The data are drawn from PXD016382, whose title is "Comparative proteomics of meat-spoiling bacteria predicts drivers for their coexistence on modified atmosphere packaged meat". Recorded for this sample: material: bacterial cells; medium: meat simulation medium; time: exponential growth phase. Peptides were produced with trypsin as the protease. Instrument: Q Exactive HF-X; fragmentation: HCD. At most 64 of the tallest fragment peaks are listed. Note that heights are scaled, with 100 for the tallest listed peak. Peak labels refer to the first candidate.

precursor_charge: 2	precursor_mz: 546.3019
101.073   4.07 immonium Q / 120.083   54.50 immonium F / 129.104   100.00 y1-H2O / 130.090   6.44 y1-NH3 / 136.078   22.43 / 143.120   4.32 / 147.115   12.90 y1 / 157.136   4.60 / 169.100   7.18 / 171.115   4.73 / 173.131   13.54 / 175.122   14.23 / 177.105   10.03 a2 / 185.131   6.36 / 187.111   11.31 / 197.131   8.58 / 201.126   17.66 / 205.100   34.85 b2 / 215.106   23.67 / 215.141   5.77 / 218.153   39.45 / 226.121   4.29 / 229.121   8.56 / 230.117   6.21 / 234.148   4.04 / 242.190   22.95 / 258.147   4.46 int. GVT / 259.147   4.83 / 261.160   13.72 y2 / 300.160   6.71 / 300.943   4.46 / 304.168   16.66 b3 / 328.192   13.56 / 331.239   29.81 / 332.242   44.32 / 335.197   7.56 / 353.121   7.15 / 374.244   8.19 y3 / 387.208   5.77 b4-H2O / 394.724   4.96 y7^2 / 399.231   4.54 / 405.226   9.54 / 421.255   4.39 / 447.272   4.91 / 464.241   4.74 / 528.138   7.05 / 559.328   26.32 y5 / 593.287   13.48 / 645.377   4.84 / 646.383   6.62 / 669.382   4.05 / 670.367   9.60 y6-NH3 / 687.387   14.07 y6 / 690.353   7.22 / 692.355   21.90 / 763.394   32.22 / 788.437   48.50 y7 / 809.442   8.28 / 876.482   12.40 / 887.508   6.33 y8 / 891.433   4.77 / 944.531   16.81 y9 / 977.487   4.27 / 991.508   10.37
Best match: FGVTQGQLNK
Assignment confidence: 0.99
Molecular formula: C48H78N14O15
Matched intensity: 44%
Bonds covered: 8 of 9
Observed mass: 1090.589 Da
Residues the ladder does not order: G6-Q7
Apparently also in the isolation window: VDIAVEETSK [z=2] - 215.106 [b2] | 234.148 [y2] | 328.192 [b3] | 335.197 [y3] | 399.231 [b4] | 464.241 [y4] | 593.287 [y5] | 692.355 [y6] | 763.394 [y7] | 876.482 [y8] | 991.508 [y9]